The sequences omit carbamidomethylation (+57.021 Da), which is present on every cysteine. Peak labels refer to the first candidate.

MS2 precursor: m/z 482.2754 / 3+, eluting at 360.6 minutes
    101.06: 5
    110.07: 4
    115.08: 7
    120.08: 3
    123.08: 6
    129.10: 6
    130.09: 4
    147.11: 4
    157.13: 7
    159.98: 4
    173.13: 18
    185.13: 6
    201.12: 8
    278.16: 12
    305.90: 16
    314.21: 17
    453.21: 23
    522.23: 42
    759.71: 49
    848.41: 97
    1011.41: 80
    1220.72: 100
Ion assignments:
y1 147.11
y2 278.16
y4 522.23
y8 848.41
b2 201.12
b3 314.21
y1-H2O 129.10
y1-NH3 130.09
a2 173.13
Ranked matches:
1. SILALVGGVLEDMK | very likely
Modified residues: none
Chemical formula: C64H113N15O20S
Calculated monoisotopic mass: 1443.8007 Da
Intensity explained: 40%
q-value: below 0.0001
Observed mass: 1443.804 Da
Order not shown by the fragments: S1-I2, A4-V6, G7-L10, E11-D12

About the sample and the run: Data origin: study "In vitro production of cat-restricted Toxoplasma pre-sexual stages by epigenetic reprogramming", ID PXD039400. The study covers Homo sapiens and Toxoplasma gondii RH. Experimental condition: strain: RH AP2XII-1 mAID / AP2XI-2 mAID; material: infected human foreskin fibroblast cells; genotype: AP2XII-1 and AP2XI-2 conditional double knockdown (auxin-inducible degron); treatment: indole-3-acetic acid (AP2 depletion); time: 48 h; medium: DMEM with 10% fetal bovine serum. Protease used: trypsin. The instrument used was Q Exactive HF.